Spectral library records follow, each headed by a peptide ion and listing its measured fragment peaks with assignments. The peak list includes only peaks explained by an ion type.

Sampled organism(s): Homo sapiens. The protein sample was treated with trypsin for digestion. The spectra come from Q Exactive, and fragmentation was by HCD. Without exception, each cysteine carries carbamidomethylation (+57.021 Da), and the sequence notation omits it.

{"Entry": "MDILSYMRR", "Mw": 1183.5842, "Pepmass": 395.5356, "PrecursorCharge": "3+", "Mz": [825.438, 808.411, 712.354, 695.328, 694.343, 625.322, 608.296, 538.244, 527.278, 518.273, 469.765, 462.260, 460.759, 445.234, 413.223, 404.711, 404.218, 356.681, 342.202, 331.220, 313.165, 247.075, 229.118, 227.175, 219.080, 201.123, 199.180, 183.113, 175.119, 173.128, 136.076, 112.087, 104.053], "relInt": [8, 19, 15, 32, 1, 4, 8, 3, 100, 6, 73, 2, 3, 5, 42, 2, 2, 14, 2, 1, 4, 11, 15, 4, 9, 42, 9, 2, 26, 2, 4, 5, 53], "annotation": ["y_6", "y_6-NH3", "y_5", "y_5-NH3", "y_5-H2O", "y_4", "y_4-NH3", "internal-SYMR", "y_8²⁺", "y_8-H2O²⁺", "y_7²⁺", "y_3", "y_7-H2O²⁺", "y_3-NH3", "y_6²⁺", "y_6-NH3²⁺", "y_6-H2O²⁺", "y_5²⁺", "internal-DIL", "y_2", "y_4²⁺", "b_2", "internal-DI", "internal-IL", "a_2", "internal-LS", "internal-IL-CO", "internal-LS-H2O", "y_1", "internal-LS-CO", "immonium Y", "immonium R-NH3", "immonium M"]}
Probability correct: 99%